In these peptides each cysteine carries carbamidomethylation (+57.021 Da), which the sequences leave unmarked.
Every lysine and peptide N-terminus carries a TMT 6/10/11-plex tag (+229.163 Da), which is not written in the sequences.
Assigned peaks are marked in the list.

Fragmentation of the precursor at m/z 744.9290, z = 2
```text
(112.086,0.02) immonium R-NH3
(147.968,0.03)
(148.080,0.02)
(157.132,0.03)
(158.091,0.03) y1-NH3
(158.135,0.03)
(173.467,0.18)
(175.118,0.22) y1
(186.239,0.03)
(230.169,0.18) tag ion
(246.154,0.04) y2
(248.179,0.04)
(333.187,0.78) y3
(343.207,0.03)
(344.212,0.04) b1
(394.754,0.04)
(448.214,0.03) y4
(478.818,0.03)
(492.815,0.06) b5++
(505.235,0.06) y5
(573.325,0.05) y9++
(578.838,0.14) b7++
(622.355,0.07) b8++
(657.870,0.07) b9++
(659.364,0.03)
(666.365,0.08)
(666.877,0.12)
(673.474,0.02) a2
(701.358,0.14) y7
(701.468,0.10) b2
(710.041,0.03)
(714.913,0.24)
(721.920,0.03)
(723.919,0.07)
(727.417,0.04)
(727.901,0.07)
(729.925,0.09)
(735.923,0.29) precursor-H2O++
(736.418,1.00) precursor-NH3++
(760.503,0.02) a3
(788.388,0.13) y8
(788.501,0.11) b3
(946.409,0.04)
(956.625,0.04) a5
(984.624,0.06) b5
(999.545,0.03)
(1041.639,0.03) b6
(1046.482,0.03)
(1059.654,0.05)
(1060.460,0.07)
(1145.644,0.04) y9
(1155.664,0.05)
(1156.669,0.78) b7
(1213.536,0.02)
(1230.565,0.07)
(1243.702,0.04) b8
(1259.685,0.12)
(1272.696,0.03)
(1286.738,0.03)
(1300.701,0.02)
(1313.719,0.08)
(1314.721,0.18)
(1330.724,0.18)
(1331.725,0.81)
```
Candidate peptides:
1) NKSPVGDSAR, 99%
Modifications: only the fixed ones
Intensity explained: 60%
Protein match: beta-glucosidase (CTHT_0070390, G0SHK8)
Position in protein: 189-198
Residues the ladder does not order: P4-V5

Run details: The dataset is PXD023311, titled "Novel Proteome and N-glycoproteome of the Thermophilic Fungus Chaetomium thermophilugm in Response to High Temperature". The sample was obtained from Thermochaetoides thermophila. Recorded for this sample: strain: CGMCC 3.17990; material: mycelium; medium: CCM medium; time: 3 days growth; temperature: 30, 50 and 55 °C mixed in one TMT set; fraction: 11. Protein cleavage by trypsin. Acquisition: HCD on Q Exactive Plus.